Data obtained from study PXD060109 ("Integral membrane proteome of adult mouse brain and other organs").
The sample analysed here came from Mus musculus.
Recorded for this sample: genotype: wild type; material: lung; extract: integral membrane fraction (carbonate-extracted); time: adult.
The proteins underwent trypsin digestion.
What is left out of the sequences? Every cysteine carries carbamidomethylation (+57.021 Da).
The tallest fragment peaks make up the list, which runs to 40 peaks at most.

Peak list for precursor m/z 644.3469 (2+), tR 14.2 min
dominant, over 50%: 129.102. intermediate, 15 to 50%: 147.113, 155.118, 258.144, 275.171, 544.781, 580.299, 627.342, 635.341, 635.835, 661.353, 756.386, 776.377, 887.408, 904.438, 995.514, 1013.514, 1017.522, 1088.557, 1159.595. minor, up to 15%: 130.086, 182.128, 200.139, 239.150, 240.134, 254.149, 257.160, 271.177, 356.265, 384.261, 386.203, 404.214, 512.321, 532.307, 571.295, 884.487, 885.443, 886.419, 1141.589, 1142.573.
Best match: KAALQDEKEQK
Confidence: 99%
Chemical formula: C54H94N16O20
Monoisotopic mass: 1286.6830 Da
Mass error: -2.9 ppm
Share of listed intensity explained: 95%
Bonds covered: 10 of 10
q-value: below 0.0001
Organism: Mus musculus
Measured neutral mass: 1286.679 Da
Assigned peaks: 147.113 = y1 +K, 275.171 = y2 +Q, 404.214 = y3 +E, 532.307 = y4 +K, 661.353 = y5 +E, 776.377 = y6 +D, 904.438 = y7 +Q, 1017.522 = y8 +L, 1088.557 = y9 +A, 544.781 = y9^2, 1159.595 = y10 +A, 580.299 = y10^2, 200.139 = b2 +KA, 271.177 = b3 +A, 384.261 = b4 +L, 512.321 = b5 +Q, 627.342 = b6 +D, 756.386 = b7 +E, 884.487 = b8 +K, 1013.514 = b9 +E, 1141.589 = b10 +Q, 571.295 = b10^2, 129.102 = y1-H2O, 130.086 = y1-NH3, 257.160 = y2-H2O, 258.144 = y2-NH3, 386.203 = y3-H2O, 886.419 = y7-H2O, 887.408 = y7-NH3, 1142.573 = y10-NH3, 182.128 = b2-H2O, 254.149 = b3-NH3, 995.514 = b9-H2O, 356.265 = a4, 635.341 = prec-H2O^2, 635.835 = prec-NH3^2